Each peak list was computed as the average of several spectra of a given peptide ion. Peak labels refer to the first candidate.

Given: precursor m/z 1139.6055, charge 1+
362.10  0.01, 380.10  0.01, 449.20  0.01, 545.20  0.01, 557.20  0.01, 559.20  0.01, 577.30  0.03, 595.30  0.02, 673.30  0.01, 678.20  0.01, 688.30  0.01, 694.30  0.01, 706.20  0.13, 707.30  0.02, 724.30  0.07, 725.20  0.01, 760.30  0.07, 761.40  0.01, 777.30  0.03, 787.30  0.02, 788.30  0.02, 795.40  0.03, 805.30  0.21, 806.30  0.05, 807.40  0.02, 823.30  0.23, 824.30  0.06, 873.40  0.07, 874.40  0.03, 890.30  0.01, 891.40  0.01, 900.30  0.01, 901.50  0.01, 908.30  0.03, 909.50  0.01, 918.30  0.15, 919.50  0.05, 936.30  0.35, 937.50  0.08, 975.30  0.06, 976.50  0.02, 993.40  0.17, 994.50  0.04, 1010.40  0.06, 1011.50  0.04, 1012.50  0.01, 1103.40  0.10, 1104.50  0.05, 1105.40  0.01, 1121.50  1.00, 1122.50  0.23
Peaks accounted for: 760.30 [y7], 873.40 [y8 +L], 823.30 [b7], 936.30 [b8 +L], 993.40 [b9 +G], 706.20 [b6-H2O], 805.30 [b7-H2O], 918.30 [b8-H2O], 975.30 [b9-H2O], 1121.50 [prec-H2O], 707.30 [b6-H2O isotope], 761.40 [y7 isotope], 806.30 [b7-H2O isotope], 824.30 [b7 isotope], 874.40 [y8 isotope], 994.50 [b9 isotope]
Sequence: EHLSQEVLGK
Estimated confidence: 99%
Formula: C49H82N14O17 | Intensity explained: 71% | Backbone bonds with an ion: 5 of 9 | Protein: Transcriptional regulatory protein CpxR (cpxR, P0AE88) | Residues: 179-188 | Residues the ladder does not order: E1-H2, S4-V7

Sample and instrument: The sample under study is from Escherichia coli. Fragmentation was carried out by CID. MS2 resolution: low (0.5 m/z tolerance).